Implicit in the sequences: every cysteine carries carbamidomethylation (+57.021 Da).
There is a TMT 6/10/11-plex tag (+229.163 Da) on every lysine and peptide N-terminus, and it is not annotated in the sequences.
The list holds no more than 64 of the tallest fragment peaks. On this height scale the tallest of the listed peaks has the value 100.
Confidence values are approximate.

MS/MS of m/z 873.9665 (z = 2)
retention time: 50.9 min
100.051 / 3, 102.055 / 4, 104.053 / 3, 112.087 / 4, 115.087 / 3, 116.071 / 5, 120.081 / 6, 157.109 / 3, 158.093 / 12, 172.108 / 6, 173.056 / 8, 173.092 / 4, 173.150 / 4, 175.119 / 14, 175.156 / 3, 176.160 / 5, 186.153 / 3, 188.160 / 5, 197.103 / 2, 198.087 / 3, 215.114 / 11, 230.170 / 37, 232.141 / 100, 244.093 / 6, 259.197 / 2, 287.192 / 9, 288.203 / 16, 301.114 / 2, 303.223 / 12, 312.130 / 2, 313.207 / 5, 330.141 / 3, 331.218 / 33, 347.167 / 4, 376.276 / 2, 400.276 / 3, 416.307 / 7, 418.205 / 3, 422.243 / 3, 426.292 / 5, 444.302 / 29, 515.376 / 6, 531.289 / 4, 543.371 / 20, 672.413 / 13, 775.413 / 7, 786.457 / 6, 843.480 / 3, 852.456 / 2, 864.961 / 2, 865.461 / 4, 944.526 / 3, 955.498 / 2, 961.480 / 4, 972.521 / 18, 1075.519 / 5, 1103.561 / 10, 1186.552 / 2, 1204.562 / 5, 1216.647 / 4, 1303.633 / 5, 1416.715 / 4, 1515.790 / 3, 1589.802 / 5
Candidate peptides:
  TLVENGEMILADGR	99%
Modified residues: only the fixed ones
Formula: C71[13C]4H128N19[15N]O25S
Cleavages seen: 13 of 13
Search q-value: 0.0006
Protein match: von Willebrand factor A domain-containing protein 8 (Vwa8, Q8CC88)
Location: 861-874
Observed mass: 1745.918 Da
Explained peaks: 175.12 = y1, 232.14 = y2, 347.17 = y3, 418.21 = y4, 531.29 = y5, 775.41 = y7, 961.48 = y9, 1075.52 = y10, 1204.56 = y11, 1303.63 = y12, 1416.72 = y13, 331.22 = b1, 444.30 = b2, 543.37 = b3, 672.41 = b4, 786.46 = b5, 843.48 = b6, 972.52 = b7, 1103.56 = b8, 1216.65 = b9, 1515.79 = b12, 157.11 = y1-H2O, 158.09 = y1-NH3, 215.11 = y2-NH3, 330.14 = y3-NH3, 1186.55 = y11-H2O, 426.29 = b2-H2O, 955.50 = b7-NH3, 303.22 = a1, 416.31 = a2, 515.38 = a3, 944.53 = a7, 864.96 = precursor-H2O++, 865.46 = precursor-NH3++, 173.06 = internal DG, 244.09 = internal EN, 301.11 = internal ENG, 102.06 = imm(E), 104.05 = imm(M), 112.09 = imm(R-NH3), 230.17 = whole tag

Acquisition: Biological source: Mus musculus. Experimental condition: strain: C57BL/6 background; material: tibialis anterior muscle; health: mixed: healthy and Duchenne muscular dystrophy models; multiplexed genotypes: wild type, mdx, mdx52 (3 mice each); fraction: IEF fraction 23. The protein sample was treated with trypsin for digestion. The fragmentation method was HCD, and the measurements were made on Q Exactive.